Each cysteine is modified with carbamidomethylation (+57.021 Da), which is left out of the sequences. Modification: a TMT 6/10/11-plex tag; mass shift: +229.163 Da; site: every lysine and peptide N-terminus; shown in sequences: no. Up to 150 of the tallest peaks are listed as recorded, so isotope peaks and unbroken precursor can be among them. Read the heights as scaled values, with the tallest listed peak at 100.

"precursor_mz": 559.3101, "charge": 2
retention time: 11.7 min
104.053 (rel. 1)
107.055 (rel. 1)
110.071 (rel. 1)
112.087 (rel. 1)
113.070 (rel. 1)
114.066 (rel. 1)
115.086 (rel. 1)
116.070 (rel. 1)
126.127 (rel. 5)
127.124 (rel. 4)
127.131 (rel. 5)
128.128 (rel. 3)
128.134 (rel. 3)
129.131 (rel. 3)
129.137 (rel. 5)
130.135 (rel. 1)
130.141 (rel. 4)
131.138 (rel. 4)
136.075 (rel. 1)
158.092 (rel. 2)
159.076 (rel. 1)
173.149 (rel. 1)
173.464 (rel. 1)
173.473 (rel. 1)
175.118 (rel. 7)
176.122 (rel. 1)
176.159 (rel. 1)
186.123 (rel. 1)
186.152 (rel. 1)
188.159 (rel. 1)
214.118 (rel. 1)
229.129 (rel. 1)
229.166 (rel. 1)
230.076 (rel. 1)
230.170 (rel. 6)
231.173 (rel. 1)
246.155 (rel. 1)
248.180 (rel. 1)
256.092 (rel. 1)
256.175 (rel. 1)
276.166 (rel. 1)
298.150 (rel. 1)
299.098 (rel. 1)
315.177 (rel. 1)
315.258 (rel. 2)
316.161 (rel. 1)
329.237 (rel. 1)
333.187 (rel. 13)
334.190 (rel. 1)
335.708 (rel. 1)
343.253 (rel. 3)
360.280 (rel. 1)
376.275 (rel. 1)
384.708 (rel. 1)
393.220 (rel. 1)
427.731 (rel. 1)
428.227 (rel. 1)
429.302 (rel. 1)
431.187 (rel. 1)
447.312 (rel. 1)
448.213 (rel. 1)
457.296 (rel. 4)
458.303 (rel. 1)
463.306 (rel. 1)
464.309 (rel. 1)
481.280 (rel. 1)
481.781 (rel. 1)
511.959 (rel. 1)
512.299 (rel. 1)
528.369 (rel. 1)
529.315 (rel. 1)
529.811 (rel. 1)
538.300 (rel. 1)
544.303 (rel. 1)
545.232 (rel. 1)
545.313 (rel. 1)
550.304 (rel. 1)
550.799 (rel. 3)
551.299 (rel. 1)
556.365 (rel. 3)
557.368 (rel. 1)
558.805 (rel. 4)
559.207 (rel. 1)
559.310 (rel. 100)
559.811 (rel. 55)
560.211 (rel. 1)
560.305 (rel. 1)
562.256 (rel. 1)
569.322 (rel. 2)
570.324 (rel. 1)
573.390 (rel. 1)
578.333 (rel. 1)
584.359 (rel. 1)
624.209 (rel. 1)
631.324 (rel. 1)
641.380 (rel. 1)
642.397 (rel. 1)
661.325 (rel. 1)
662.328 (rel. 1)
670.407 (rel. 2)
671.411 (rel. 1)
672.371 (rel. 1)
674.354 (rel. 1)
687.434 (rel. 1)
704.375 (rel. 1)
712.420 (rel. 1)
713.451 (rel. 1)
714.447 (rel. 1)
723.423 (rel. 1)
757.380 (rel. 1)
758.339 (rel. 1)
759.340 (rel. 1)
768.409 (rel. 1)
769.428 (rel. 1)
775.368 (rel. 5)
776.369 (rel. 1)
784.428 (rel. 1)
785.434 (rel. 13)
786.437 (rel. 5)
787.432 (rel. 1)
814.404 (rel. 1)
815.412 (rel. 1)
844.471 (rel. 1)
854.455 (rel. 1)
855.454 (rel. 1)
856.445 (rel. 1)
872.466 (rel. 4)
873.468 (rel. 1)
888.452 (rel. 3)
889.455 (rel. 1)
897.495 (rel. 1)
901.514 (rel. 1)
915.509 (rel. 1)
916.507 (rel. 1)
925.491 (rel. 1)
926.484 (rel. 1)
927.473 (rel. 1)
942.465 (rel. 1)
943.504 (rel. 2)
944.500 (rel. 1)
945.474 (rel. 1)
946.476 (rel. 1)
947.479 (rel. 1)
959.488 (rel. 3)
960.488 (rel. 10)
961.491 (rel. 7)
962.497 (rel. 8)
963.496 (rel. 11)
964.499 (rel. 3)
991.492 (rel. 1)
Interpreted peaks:
175.118 → y1 +R
246.155 → y2 +A
333.187 → y3 +S
448.213 → y4 +D
562.256 → y5 +N
661.325 → y6 +V
775.368 → y7 +N
343.253 → b1 +L
457.296 → b2 +N
556.365 → b3 +V
670.407 → b4 +N
785.434 → b5 +D
872.466 → b6 +S
943.504 → b7 +A
158.092 → y1-NH3
229.129 → y2-NH3
315.177 → y3-H2O
316.161 → y3-NH3
431.187 → y4-NH3
545.232 → y5-NH3
758.339 → y7-NH3
768.409 → b5-NH3
854.455 → b6-H2O
925.491 → b7-H2O
315.258 → a1
429.302 → a2
528.369 → a3
844.471 → a6
915.509 → a7
550.304 → p-H2O²⁺
550.799 → p-NH3²⁺
559.310 → p²⁺
159.076 → internal SA
186.123 → internal NV-CO
214.118 → internal NV
230.076 → internal ND
112.087 → immonium R-NH3
230.170 → cleaved tag
126.127 → tag reporter
127.124 → tag reporter
127.131 → tag reporter
128.128 → tag reporter
128.134 → tag reporter
129.131 → tag reporter
129.137 → tag reporter
130.135 → tag reporter
130.141 → tag reporter
131.138 → tag reporter
176.122 → y1 13C
231.173 → cleaved tag 13C
334.190 → y3 13C
458.303 → b2 13C
551.299 → p-NH3²⁺ 13C
557.368 → b3 13C
559.811 → p²⁺ 13C
662.328 → y6 13C
671.411 → b4 13C
759.340 → y7-NH3 13C
776.369 → y7 13C
786.437 → b5 13C
855.454 → b6-H2O 13C
873.468 → b6 13C
916.507 → a7 13C
944.500 → b7 13C
ID: LNVNDSAR
Conf.: confident
Modified residues: only the fixed ones | Precursor mass error: -3.0 ppm | Matched intensity: 77% | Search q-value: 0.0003 | Species: Chaetomium thermophilum | Precursor neutral mass: 1116.606 Da | Residues the ladder does not order: none

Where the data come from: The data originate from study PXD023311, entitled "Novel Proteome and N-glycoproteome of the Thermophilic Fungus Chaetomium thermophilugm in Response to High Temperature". The sample comes from Thermochaetoides thermophila. Sample details: strain: CGMCC 3.17990; material: mycelium; medium: CCM medium; time: 3 days growth; temperature: 30, 50 and 55 °C mixed in one TMT set; fraction: 1. Digestion: trypsin. Instrument: Q Exactive Plus; fragmentation: HCD.